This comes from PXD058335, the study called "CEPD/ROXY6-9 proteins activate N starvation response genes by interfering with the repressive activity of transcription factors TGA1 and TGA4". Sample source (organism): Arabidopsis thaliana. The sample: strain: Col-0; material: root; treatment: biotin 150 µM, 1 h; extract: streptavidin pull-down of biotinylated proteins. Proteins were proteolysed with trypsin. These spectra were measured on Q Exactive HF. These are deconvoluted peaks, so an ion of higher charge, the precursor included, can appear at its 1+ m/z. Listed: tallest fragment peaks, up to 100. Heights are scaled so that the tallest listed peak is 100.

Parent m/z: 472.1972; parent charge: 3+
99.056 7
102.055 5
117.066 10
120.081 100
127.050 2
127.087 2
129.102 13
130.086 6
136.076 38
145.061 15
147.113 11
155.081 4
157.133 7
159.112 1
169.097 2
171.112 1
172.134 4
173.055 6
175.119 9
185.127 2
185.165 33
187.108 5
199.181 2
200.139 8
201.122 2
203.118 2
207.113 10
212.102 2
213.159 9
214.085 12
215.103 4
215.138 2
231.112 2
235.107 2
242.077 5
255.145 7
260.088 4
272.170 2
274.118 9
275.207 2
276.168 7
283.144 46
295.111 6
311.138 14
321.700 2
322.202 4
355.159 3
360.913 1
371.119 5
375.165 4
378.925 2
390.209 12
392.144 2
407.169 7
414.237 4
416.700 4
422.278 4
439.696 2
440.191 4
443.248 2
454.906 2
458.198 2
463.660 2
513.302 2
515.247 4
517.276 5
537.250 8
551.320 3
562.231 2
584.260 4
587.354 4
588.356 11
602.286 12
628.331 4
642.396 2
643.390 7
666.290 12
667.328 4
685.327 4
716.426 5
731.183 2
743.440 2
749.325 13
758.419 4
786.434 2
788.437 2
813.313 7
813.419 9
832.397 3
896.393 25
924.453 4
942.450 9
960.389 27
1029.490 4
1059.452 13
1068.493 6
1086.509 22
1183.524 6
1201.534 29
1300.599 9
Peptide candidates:
1. GSFYFM(ox)EM(ox)NTR, probability 0.99
Modifications: oxidation on M6 and oxidation on M8 | Elemental formula: C61H87N15O20S2 | Calculated monoisotopic mass: 1413.5693 Da | Bonds covered: 9 of 10 | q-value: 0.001 | Precursor neutral mass: 1413.570 Da | Order taken from the database: G1-S2
Ions assigned:
  175.12 y1 +R
  276.17 y2 +T
  390.21 y3 +N
  537.25 y4 +M(ox)
  666.29 y5 +E
  813.31 y6 +M(ox)
  407.17 y6^2+
  960.39 y7 +F
  562.23 y8^2+ +Y
  145.06 b2 +GS
  602.29 y5-CH4SO
  749.33 y6-CH4SO
  375.17 y6-CH4SO^2+
  896.39 y7-CH4SO
  1059.45 y8-CH4SO
  127.05 b2-H2O
  274.12 b3-H2O
  584.26 b5-H2O
  117.07 a2
  102.06 immonium E
  120.08 immonium F
  136.08 immonium Y